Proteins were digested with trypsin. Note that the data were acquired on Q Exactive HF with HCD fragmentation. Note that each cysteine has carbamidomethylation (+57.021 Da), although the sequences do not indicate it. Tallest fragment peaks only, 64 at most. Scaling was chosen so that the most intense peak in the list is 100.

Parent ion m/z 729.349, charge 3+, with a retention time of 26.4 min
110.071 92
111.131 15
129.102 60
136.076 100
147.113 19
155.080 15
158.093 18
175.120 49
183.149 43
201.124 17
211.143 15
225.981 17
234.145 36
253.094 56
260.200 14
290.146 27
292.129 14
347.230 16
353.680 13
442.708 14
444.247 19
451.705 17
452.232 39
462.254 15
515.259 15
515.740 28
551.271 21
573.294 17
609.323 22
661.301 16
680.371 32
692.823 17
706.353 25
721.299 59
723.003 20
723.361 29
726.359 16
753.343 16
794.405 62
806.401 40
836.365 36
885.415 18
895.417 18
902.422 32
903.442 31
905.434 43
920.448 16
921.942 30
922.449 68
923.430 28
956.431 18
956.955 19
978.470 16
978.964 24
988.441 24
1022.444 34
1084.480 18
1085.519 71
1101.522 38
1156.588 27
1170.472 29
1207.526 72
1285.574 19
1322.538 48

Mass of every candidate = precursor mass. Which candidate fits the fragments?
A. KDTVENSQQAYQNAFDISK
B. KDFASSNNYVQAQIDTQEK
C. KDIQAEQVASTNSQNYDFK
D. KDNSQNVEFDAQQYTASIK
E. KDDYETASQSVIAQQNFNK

Answer: A, KDTVENSQQAYQNAFDISK. Matched b and y fragment ions: 15 for A, 1 for B, 1 for C, 3 for D and 1 for E.

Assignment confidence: near certain
Peak labels:
147.113 → y1+
234.145 → y2+
347.230 → y3+
462.254 → y4+
609.323 → y5+
680.371 → y6+
794.405 → y7+
922.449 → y8+
1085.519 → y9+
444.247 → b4+
573.294 → b5+
902.422 → b8+
515.740 → b9++
1101.522 → b10+
551.271 → b10++
129.102 → y1-H2O+
905.434 → y8-NH3+
442.708 → b8-H2O++
1084.480 → b10-NH3+
723.361 → parent-H2O+++
136.076 → imm. Y